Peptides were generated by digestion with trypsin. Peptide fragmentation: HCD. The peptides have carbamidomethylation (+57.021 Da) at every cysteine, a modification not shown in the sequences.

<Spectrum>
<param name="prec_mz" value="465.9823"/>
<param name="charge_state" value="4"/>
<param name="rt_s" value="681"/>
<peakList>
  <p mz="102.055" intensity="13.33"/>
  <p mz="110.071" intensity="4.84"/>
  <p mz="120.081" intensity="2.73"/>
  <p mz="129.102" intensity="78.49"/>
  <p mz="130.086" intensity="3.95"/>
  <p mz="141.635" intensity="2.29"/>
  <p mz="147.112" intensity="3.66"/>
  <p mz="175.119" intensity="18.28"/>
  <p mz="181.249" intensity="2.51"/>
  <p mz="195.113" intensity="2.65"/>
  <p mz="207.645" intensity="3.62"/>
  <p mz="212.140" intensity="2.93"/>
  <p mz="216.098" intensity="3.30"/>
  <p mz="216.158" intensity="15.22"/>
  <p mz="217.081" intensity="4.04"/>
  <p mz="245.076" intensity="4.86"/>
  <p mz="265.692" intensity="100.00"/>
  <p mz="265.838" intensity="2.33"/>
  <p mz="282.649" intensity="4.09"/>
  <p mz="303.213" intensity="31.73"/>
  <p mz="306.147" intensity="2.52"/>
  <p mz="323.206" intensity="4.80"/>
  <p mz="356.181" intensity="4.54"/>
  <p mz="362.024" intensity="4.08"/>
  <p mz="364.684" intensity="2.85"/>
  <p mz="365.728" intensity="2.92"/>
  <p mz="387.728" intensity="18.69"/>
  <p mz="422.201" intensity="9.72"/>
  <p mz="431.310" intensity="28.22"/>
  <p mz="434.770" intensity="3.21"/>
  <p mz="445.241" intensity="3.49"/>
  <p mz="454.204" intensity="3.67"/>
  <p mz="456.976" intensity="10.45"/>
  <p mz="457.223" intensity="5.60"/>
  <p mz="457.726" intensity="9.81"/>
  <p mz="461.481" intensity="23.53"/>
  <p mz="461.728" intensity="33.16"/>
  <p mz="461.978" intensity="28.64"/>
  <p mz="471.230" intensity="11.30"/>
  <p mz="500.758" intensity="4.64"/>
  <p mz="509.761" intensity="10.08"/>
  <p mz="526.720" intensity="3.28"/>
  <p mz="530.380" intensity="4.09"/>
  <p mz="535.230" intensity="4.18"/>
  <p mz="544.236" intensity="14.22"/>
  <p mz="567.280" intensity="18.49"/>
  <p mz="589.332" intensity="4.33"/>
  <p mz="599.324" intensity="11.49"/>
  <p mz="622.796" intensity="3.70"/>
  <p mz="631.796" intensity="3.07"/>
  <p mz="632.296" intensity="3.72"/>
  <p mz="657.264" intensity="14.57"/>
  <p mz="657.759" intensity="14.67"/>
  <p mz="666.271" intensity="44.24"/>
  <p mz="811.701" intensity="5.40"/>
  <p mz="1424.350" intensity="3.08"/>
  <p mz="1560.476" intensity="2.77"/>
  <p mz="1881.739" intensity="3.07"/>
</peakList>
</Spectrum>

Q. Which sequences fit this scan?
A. QRGEKEDEDEDVKKR (99%)

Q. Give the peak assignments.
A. 175.119 = y1; 303.213 = y2; 431.310 = y3; 216.158 = y3²⁺; 530.380 = y4; 265.692 = y4²⁺; 323.206 = y5²⁺; 387.728 = y6²⁺; 445.241 = y7²⁺; 509.761 = y8²⁺; 567.280 = y9²⁺; 631.796 = y10²⁺; 471.230 = b4; 599.324 = b5; 364.684 = b6²⁺; 422.201 = b7²⁺; 544.236 = b9²⁺; 666.271 = b11²⁺; 207.645 = y3-NH3²⁺; 500.758 = y8-H2O²⁺; 622.796 = y10-H2O²⁺; 454.204 = b4-NH3; 535.230 = b9-H2O²⁺; 657.264 = b11-H2O²⁺; 657.759 = b11-NH3²⁺; 461.481 = prec-H2O⁴⁺; 461.728 = prec-NH3⁴⁺; 217.081 = ED-CO internal; 245.076 = ED internal; 102.055 = imm E; 461.978 = prec-NH3⁴⁺ M+1; 632.296 = y10²⁺ M+1

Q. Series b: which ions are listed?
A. b4, b5, b6, b7, b9 and b11.

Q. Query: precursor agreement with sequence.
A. The calculated m/z equals 465.9816; accordingly, the error equals +1.5 ppm.

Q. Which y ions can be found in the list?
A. y1, y2, y3, y4, y5, y6, y7, y8, y9 and y10.